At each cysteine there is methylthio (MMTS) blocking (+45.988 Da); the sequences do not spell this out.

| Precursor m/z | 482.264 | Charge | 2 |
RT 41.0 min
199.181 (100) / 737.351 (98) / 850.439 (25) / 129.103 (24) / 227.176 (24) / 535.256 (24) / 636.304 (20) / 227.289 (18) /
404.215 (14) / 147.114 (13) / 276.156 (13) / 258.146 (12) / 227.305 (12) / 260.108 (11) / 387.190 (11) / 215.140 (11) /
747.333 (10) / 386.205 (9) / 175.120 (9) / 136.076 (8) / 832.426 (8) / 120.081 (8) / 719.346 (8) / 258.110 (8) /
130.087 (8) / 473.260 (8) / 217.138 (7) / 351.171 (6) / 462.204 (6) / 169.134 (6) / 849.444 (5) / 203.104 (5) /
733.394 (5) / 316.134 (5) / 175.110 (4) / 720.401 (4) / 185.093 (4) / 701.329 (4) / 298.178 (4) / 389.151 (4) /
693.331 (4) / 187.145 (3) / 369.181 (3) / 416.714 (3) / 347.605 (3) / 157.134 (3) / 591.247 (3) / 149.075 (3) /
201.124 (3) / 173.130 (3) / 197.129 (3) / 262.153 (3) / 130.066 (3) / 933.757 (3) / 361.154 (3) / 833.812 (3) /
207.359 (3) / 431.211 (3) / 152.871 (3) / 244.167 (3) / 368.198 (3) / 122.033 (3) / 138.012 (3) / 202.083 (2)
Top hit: LLTTMQEK
Confidence: high, 99%
Molecular formula: C41H74N10O14S
Measured neutral mass: 962.513 Da
Peaks accounted for: y(1)-H2O = 129.103 | y(1)-NH3 = 130.087 | y(1) = 147.114 | int. TT-CO = 175.110 | int. TT-H2O = 185.093 | int. LT-CO = 187.145 | int. LT-H2O = 197.129 | a(2) = 199.181 | int. TT = 203.104 | int. LT = 215.140 | b(2) = 227.176 | int. QE = 258.110 | y(2)-H2O = 258.146 | int. MQ = 260.108 | y(2) = 276.156 | int. TMQ = 361.154 | y(6)++ = 369.181 | y(3)-H2O = 386.205 | y(3)-NH3 = 387.190 | int. MQE = 389.151 | y(3) = 404.215 | y(7)-H2O++ = 416.714 | int. TTMQ = 462.204 | precursor-H2O++ = 473.260 | y(4) = 535.256 | y(5) = 636.304 | y(6)-H2O = 719.346 | y(6) = 737.351 | y(7)-H2O = 832.426 | y(7) = 850.439

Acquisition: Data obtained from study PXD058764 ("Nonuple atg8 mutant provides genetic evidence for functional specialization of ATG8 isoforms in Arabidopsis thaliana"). The sample under study is from Arabidopsis thaliana. Sample details: strain: Col-0; material: seedlings, 7-day-old; extract: streptavidin pull-down of biotinylated proteins, on-bead trypsin digest. Proteolytic enzyme: trypsin. Peptides were fragmented with HCD and the spectra were recorded on Orbitrap Exploris 480.